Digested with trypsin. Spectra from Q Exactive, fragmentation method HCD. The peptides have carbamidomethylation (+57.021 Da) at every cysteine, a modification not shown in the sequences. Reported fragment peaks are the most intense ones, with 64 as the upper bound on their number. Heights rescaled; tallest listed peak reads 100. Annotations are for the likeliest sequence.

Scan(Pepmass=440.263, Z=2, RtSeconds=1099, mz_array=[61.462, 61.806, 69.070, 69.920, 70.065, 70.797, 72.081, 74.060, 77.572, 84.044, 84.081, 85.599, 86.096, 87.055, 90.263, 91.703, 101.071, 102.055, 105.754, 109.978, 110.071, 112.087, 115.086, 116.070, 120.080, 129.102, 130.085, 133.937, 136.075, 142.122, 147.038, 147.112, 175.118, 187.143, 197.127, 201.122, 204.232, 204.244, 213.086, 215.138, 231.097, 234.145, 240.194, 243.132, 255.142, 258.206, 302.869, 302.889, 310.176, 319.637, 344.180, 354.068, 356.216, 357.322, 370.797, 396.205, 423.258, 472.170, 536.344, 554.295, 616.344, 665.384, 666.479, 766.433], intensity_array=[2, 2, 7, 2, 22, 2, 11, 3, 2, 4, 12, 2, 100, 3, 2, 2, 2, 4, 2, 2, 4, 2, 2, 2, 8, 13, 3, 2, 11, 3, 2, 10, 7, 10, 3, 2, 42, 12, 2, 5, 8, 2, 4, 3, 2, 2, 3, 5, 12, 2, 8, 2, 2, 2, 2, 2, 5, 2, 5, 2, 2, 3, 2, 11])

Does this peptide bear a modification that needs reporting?
Modifications to report: none.

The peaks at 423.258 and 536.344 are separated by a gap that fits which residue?
The separation is 113.086, consistent with leucine or isoleucine (L/I) at residue mass 113.084.

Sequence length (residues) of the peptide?
7 amino acid residues.

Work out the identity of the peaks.
- 74.06: immonium T
- 84.04: immonium E-H2O
- 84.08: immonium K-NH3
- 86.10: immonium L/I
- 102.06: immonium E
- 129.10: y1-H2O+
- 130.09: y1-NH3+
- 136.08: immonium Y
- 147.11: y1+
- 187.14: a2+
- 197.13: b2-H2O+
- 213.09: int(TE-H2O)
- 215.14: b2+
- 231.10: int(TE)
- 243.13: int(EL)
- 310.18: y2+
- 344.18: b3+
- 356.22: int(ELL)
- 423.26: y3+
- 536.34: y4+
- 665.38: y5+
- 766.43: y6+

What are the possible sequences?
ITELLYK
Estimated confidence: high

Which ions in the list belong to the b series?
b2 and b3.

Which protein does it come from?
Leucine-rich PPR motif-containing protein, mitochondrial (Lrpprc, Q6PB66), residues 559 to 565.

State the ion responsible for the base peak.
What appears at m/z 86.096 is immonium L/I, namely the immonium ion of leucine or isoleucine.